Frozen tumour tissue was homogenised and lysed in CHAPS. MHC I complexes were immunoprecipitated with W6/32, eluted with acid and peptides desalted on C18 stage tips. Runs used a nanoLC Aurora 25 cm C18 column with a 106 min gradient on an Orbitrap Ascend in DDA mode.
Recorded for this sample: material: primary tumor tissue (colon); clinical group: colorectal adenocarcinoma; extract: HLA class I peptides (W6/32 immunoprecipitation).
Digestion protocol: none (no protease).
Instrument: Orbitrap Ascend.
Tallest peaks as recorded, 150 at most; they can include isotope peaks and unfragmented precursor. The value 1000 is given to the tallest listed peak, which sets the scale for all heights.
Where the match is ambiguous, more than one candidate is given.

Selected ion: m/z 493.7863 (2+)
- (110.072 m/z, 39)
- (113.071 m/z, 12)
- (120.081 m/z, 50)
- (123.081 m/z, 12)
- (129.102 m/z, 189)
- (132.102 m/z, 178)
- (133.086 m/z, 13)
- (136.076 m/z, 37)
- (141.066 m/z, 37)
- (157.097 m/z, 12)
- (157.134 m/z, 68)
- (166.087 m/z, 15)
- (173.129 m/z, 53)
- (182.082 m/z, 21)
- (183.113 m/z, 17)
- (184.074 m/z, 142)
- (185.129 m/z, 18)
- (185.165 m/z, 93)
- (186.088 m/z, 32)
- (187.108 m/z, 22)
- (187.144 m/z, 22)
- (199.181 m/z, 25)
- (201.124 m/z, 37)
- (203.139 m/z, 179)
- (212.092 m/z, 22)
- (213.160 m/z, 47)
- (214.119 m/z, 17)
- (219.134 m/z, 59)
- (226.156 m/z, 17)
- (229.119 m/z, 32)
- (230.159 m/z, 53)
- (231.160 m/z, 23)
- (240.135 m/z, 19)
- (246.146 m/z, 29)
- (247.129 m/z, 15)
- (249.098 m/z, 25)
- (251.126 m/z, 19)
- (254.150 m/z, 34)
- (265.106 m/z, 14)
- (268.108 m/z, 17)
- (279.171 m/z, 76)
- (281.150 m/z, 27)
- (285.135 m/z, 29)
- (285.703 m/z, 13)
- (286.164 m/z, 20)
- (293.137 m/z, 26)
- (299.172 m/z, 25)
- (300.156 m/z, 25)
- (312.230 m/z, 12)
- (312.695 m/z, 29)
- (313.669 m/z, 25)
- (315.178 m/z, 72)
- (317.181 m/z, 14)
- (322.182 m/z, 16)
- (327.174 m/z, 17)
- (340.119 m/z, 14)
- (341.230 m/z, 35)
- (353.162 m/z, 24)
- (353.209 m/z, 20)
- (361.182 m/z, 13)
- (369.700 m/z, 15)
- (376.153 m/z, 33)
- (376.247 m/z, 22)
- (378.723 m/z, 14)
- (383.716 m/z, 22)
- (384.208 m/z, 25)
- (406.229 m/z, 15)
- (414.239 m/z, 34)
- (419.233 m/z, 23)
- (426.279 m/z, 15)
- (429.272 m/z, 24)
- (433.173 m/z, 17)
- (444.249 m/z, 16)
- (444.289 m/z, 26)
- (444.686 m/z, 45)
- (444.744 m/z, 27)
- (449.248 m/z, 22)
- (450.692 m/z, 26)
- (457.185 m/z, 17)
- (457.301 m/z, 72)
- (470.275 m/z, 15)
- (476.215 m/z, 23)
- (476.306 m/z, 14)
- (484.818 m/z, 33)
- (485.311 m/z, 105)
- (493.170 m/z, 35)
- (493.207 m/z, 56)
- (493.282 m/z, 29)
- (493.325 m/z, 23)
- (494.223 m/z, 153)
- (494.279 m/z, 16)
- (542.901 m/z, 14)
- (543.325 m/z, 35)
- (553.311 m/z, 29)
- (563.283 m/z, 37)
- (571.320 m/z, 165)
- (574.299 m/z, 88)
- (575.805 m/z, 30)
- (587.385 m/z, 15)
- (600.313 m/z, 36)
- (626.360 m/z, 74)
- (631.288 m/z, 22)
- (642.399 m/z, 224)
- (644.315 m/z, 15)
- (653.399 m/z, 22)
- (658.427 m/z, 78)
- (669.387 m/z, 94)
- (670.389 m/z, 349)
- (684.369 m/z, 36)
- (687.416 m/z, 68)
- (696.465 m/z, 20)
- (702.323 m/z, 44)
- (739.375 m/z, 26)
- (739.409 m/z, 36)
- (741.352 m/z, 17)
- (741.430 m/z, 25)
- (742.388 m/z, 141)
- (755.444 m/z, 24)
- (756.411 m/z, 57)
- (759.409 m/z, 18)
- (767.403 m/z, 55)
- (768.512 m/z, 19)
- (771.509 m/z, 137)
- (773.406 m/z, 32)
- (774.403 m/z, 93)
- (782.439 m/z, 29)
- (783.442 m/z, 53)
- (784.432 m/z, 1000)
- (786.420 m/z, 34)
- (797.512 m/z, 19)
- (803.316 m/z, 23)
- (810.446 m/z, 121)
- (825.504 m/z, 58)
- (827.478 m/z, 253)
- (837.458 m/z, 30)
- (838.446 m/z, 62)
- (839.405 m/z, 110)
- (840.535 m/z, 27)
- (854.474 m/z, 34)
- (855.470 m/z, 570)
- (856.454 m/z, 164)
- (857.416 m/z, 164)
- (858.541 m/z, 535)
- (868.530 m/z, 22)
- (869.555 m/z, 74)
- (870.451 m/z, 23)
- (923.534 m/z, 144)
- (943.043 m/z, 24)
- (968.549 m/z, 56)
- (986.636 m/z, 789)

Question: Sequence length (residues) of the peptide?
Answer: Number of residues: 9.

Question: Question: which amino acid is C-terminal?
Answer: Leucine or isoleucine [L/I].

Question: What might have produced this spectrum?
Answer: ALRETVNAL (high)

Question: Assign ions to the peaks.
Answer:
mz,ion
132.102,y1
157.134,a2
185.129,b2
203.139,y2
286.164,b5++
299.172,y3-H2O
300.156,y3-NH3
317.181,y3
341.230,b3
383.716,b7-H2O++
384.208,b7-NH3++
419.233,b8-H2O++
470.275,b4
543.325,a5
553.311,b5-H2O
571.320,b5
670.389,b6
767.403,b7-NH3
784.432,b7
827.478,a8
837.458,b8-H2O
838.446,b8-NH3
855.470,b8

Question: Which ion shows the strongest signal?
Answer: The peak at m/z 784.432 comes from b7, that is, the first 7 residues (ALRETVN), charge 1+.